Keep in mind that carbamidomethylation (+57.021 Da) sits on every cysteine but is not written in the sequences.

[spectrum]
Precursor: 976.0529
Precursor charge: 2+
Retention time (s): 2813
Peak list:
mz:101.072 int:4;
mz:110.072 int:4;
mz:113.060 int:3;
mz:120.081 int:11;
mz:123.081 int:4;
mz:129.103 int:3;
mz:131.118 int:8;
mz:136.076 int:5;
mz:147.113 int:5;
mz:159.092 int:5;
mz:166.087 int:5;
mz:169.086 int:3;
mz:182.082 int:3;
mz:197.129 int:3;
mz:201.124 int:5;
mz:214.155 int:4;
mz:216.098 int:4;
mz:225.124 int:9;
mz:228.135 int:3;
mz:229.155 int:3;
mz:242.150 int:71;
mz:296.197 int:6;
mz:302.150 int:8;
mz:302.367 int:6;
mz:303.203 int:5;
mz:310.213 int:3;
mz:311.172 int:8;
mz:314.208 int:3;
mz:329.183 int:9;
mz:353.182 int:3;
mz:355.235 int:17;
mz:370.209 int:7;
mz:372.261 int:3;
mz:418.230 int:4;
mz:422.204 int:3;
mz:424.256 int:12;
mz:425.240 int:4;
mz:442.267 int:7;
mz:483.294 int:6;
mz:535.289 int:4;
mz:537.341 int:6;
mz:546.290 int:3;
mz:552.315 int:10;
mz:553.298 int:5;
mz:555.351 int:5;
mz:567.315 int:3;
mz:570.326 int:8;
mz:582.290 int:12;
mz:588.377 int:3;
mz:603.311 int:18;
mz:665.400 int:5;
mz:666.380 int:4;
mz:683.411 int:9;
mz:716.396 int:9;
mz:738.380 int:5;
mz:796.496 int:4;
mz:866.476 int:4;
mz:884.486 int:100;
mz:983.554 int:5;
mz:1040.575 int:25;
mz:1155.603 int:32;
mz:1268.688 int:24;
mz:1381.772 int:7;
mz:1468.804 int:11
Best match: IQIQSLIDGVPALGQDGVK
Certainty: secure, 99%
PTMs: none; Molecular formula: C86H147N23O28; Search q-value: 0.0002; Protein match: Type IVB secretion system protein DotA (dotA, A0AAN5SZI3); Location: 528-546; Species: Legionella pneumophila; Peptide ends: one end was not made by the enzyme; Residues whose order the peaks leave open: I1-Q2, P11-A12, G17-V18
Peak assignments: 147.113 is y(1), 303.203 is y(3), 418.230 is y(4), 546.290 is y(5), 603.311 is y(6), 716.396 is y(7), 884.486 is y(9), 983.554 is y(10), 1040.575 is y(11), 1155.603 is y(12), 1268.688 is y(13), 1381.772 is y(14), 1468.804 is y(15), 242.150 is b(2), 355.235 is b(3), 483.294 is b(4), 570.326 is b(5), 683.411 is b(6), 796.496 is b(7), 129.103 is y(1)-H2O, 229.155 is y(2)-NH3, 866.476 is y(9)-H2O, 225.124 is b(2)-NH3, 552.315 is b(5)-H2O, 553.298 is b(5)-NH3, 665.400 is b(6)-H2O, 666.380 is b(6)-NH3, 214.155 is a(2), 197.129 is int. VP, 201.124 is int. SL, 216.098 is int. QS, 296.197 is int. SLI-H2O, 311.172 is int. IQS-H2O, 314.208 is int. SLI, 329.183 is int. IQS, 370.209 is int. QIQ, 442.267 is int. IQSL, 582.290 is int. PALGQD, 101.072 is Imm-Q

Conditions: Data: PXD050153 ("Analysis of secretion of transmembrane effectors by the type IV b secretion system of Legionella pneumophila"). The sample material stems from Legionella pneumophila. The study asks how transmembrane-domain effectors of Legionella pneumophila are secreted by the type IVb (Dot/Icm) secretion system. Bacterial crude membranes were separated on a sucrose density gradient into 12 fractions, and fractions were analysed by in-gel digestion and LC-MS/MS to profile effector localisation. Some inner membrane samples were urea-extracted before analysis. The digestion used trypsin. Mass spectrometer: Q Exactive. Fragmentation method: HCD.